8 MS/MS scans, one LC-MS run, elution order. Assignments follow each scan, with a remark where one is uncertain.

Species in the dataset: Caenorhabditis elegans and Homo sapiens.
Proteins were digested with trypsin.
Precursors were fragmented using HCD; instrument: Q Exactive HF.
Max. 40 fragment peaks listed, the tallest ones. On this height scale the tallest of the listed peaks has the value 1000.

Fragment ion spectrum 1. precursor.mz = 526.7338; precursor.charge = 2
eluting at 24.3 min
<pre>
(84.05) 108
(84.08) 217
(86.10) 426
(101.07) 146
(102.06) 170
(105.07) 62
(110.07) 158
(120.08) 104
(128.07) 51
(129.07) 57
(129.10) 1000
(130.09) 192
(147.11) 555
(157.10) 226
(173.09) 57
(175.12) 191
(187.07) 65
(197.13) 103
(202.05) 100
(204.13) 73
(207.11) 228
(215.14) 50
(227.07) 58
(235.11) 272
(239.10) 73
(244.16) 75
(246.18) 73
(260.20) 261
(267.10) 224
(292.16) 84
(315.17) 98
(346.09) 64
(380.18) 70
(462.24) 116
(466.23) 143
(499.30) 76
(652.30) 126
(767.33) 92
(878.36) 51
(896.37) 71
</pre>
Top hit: GVEDGEGM[+31.9898]VK (highly likely, 85%)
Modified residues: dioxidation on M8 | Calculated mass: 1051.4492 Da | Observed mass: 1051.453 Da
What each peak is: 84.05 immonium E-H2O, 84.08 immonium K-NH3, 102.06 immonium E, 129.10 a2, 130.09 y1-NH3, 147.11 y1, 157.10 b2, 246.18 y2, 466.23 y4, 652.30 y6, 767.33 y7, 878.36 y8-H2O, 896.37 y8

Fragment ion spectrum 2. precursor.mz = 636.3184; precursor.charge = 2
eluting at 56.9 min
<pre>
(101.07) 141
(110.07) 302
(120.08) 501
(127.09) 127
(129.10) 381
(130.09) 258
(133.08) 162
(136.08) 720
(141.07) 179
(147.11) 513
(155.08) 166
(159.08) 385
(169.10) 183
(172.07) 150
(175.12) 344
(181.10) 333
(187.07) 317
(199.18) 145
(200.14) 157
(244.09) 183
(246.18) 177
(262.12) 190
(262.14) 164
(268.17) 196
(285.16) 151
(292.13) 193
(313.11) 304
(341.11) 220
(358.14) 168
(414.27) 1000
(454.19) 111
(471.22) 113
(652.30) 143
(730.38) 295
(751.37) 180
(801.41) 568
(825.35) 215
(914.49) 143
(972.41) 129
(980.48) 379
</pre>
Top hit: N[+0.9840]AGNLANSDPAVK (almost certain, 98%)
Modified residues: deamidation on N1 | Calculated mass: 1270.6153 Da | Observed mass: 1270.622 Da
What each peak is: 129.10 y1-H2O, 130.09 y1-NH3, 147.11 y1, 159.08 a2, 169.10 int PA, 172.07 int GN, 187.07 b2, 244.09 b3, 246.18 y2, 268.17 int PAV, 285.16 int GNL, 341.11 b4-NH3, 358.14 b4, 414.27 y4, 454.19 b5-NH3, 471.22 b5, 730.38 y7, 801.41 y8, 914.49 y9

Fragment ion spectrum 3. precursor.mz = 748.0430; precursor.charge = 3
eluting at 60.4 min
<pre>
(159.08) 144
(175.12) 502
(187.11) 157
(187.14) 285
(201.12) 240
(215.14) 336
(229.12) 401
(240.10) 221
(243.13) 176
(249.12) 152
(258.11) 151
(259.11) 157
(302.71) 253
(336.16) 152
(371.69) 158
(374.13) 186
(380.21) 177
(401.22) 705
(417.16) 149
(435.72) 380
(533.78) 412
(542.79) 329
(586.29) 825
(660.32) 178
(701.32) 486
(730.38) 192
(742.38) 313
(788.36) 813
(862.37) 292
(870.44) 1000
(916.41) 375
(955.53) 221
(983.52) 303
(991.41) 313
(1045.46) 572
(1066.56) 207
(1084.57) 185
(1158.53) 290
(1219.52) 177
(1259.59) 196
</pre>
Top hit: IRQESGAQITLEQSN[+0.9840]GQPER (almost certain, 99%)
Modified residues: deamidation on N15 | Calculated mass: 2241.0986 Da | Observed mass: 2241.107 Da
What each peak is: 175.12 y1, 187.14 int IT-CO, 215.14 int IT, 240.10 int QE-H2O, 243.13 int LE, 258.11 int QE, 371.69 b7^2, 401.22 y3, 435.72 b8^2, 533.78 b10-H2O^2, 542.79 b10^2, 586.29 y5, 701.32 y6, 742.38 b7, 788.36 y7, 870.44 b8, 916.41 y8, 955.53 a9, 983.52 b9, 1045.46 y9, 1066.56 b10-H2O, 1084.57 b10, 1158.53 y10, 1259.59 y11

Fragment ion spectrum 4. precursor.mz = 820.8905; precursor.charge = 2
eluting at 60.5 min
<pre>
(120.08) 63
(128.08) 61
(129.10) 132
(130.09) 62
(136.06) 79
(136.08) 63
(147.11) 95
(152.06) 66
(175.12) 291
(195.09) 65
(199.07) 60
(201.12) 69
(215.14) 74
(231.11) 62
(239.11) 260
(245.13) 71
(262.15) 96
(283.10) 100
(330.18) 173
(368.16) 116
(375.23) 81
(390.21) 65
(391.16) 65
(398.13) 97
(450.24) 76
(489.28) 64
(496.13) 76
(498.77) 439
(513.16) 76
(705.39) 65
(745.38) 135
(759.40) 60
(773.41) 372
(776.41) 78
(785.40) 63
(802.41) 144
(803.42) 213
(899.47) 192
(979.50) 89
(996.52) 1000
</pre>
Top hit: EGNDDLPPNAQVTGGR with an M+1 precursor (highly likely, 90%)
Modified residues: none | Calculated mass: 1638.7598 Da | Observed mass: 1639.766 Da (M+1 peak)
What each peak is: 175.12 y1, 201.12 int VT, 283.10 b3-H2O, 390.21 y4, 398.13 b4-H2O, 450.24 y9^2, 489.28 y5, 498.77 y10^2, 513.16 b5-H2O, 785.40 y8-NH3, 802.41 y8, 899.47 y9, 979.50 y10-NH3, 996.52 y10

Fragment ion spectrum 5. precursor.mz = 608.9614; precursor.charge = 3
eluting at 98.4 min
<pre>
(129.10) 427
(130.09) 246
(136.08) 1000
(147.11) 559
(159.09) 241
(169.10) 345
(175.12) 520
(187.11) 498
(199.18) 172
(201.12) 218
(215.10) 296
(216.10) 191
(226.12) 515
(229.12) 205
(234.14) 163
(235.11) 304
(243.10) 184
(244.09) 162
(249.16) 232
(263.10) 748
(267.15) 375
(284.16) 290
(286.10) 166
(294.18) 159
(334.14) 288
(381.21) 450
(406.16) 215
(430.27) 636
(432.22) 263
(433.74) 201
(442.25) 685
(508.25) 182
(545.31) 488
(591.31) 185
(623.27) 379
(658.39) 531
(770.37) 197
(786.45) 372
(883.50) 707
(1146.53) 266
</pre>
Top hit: VDSTYLSEANWEPK[+58.0055]K (about even, 40%)
Observed mass: 1823.862 Da
What each peak is: 129.10 y1-H2O, 130.09 y1-NH3, 136.08 immonium Y, 147.11 y1, 159.09 immonium W, 187.11 a2, 215.10 b2, 430.27 y3, 1146.53 y9

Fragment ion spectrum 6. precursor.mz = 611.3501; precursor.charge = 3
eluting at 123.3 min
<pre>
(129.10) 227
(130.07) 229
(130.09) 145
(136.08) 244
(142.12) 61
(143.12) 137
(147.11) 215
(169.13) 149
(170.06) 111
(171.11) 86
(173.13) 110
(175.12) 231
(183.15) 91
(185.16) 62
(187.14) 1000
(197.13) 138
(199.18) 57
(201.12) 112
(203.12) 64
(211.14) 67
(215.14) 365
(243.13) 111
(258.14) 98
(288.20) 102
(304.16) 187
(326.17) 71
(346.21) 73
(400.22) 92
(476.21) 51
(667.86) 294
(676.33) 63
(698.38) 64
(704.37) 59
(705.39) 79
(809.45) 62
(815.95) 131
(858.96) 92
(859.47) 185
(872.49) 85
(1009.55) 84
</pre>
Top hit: TIIGLPVEHGVQ[+0.9840]QLAQK (about even, 45%); or TIIGLPVEHGVQQ[+0.9840]LAQK (less likely, 35%)
These differ only in where the modification sits.
Observed mass: 1831.028 Da
What each peak is, taking the likeliest candidate: 129.10 y1-H2O, 130.09 y1-NH3, 143.12 int IG-CO, 147.11 y1, 171.11 int IG, 183.15 int LP-CO, 187.14 a2, 197.13 b2-H2O, 211.14 int LP, 215.14 b2, 258.14 y2-NH3, 326.17 int PVE, 346.21 y3, 667.86 y12^2, 809.45 y15^2, 872.49 y8, 1009.55 y9

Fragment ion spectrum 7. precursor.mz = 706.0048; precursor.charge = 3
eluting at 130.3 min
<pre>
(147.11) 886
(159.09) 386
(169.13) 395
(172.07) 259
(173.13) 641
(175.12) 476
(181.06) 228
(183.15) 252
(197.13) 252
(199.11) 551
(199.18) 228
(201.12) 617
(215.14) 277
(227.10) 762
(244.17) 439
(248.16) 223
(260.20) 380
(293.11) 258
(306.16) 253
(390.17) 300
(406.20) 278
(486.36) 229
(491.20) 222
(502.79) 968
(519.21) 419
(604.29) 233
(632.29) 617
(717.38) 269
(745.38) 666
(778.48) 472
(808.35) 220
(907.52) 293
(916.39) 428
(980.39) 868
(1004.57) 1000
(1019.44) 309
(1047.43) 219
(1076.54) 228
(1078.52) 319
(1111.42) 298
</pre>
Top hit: NM[+15.9949]DRQFN[+0.9840]GMPEYELLIK with an M+1 precursor (more likely than not, 75%)
Observed mass: 2114.993 Da (M+1 peak)
What each peak is: 147.11 y1, 260.20 y2, 390.17 int PEY, 406.20 int YEL, 486.36 y4, 502.79 y8^2, 519.21 int PEYE, 632.29 int PEYEL, 745.38 int PEYELL, 778.48 y6, 808.35 b6, 907.52 y7, 916.39 b8-CH4SO, 980.39 b8, 1004.57 y8, 1047.43 b9-CH4SO, 1111.42 b9

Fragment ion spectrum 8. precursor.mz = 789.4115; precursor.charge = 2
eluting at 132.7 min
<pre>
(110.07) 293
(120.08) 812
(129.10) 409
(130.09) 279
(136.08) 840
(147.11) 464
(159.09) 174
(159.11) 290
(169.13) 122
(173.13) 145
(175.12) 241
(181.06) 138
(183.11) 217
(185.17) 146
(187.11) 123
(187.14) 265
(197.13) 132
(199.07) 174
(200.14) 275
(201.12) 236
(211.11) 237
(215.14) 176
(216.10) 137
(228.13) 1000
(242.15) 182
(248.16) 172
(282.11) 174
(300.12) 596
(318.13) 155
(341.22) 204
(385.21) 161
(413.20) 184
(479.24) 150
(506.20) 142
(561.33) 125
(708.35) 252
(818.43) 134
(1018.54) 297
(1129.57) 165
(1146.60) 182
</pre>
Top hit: ESTIQSIQEALETK with an M+1 precursor (almost certain, 99%)
Modified residues: none | Calculated mass: 1575.7992 Da | Observed mass: 1576.808 Da (M+1 peak)
What each peak is: 129.10 y1-H2O, 130.09 y1-NH3, 147.11 y1, 199.07 b2-H2O, 248.16 y2, 300.12 b3-H2O, 318.13 b3, 413.20 b4-H2O, 561.33 y5, 818.43 y7, 1018.54 y9, 1129.57 y10-NH3, 1146.60 y10